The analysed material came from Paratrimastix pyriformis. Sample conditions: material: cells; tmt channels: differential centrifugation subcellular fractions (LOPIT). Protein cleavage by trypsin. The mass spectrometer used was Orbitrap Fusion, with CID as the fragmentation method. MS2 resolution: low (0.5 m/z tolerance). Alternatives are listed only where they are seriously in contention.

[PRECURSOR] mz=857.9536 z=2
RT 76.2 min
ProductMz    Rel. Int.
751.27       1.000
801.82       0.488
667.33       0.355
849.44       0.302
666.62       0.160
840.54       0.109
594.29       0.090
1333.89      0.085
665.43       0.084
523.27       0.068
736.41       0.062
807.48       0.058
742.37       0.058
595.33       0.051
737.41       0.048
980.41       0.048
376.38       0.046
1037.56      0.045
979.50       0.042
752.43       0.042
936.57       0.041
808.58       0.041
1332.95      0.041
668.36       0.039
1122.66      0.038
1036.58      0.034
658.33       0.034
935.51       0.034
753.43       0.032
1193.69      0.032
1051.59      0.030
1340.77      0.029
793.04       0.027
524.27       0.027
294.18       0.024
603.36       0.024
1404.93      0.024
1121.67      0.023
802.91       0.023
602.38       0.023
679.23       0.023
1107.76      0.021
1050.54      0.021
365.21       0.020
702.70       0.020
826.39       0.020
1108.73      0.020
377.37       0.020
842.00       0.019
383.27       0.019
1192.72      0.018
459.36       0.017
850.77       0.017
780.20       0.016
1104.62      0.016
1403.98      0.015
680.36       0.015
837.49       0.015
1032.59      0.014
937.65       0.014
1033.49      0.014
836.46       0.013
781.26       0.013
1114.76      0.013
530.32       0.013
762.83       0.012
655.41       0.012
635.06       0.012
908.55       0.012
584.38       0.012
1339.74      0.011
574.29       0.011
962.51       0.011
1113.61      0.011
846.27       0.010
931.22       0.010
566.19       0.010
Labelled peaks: 294.18 is b3-H2O | 365.21 is b4-H2O | 376.38 is y1 | 523.27 is y2 | 524.27 is y2 isotope | 594.29 is y3 | 665.43 is y4 | 667.33 is y11++ | 679.23 is b7 | 736.41 is y5 | 751.27 is y13++ | 801.82 is y14++ | 807.48 is y6 | 849.44 is precursor-H2O++ | 935.51 is y7 | 979.50 is b10 | 1036.58 is y8 | 1050.54 is b11 | 1107.76 is y9 | 1121.67 is b12
Putative peptide: (+42.01)-ATPAPQATQAAAAM(+15.99)K(+229.16)
Posterior probability: 0.99
Modified residues: acetylation on the N-terminus, oxidation on M14 and a TMT 6/10/11-plex tag on K15; Elemental formula: C70[13C]4H124N19[15N]O24S; Theoretical neutral mass: 1713.8923 Da; Precursor mass error: +0.2 ppm; Matched intensity: 64%; Bonds covered: 12 of 14; Source protein: 40S ribosomal protein S11 (PAPYR_2802, A0ABQ8UUB4); Residues the ladder does not order: P3-A4, P5-Q6